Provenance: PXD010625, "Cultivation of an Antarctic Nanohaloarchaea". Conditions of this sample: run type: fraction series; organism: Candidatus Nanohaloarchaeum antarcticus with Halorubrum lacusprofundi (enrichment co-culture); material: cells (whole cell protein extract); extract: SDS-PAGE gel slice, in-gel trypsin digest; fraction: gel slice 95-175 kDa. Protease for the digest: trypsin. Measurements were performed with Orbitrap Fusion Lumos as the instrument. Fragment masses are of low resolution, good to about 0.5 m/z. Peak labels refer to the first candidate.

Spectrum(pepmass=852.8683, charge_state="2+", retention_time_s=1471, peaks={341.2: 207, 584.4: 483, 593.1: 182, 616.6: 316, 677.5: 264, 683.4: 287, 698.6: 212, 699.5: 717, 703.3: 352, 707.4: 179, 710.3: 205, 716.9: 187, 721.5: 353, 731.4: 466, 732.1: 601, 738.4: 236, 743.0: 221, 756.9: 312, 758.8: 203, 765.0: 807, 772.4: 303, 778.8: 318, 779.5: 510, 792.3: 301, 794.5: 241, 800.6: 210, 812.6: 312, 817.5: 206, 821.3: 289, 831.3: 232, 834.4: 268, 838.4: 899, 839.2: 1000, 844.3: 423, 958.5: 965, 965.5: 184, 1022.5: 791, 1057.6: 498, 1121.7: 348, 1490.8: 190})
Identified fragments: {"y(5)": 703.3, "y(7) +M[+15.9949]D": 965.5, "y(8) +G": 1022.5, "y(9) +V": 1121.7, "y(12)++ +PDQ": 731.4, "y(14)++ +GD": 817.5, "b(4)": 341.2, "b(6) +DQ": 584.4, "b(7) +V": 683.4, "precursor-H2O++": 844.3}
Sequence: AGDPDQVGM[+15.9949]DHDIYR, almost certain
Monoisotopic mass: 1703.7209 Da | Share of listed intensity explained: 25% | Neutral mass: 1703.722 Da | Order not shown by the fragments: G2-D3, D5-Q6, M9-D10, H11-R15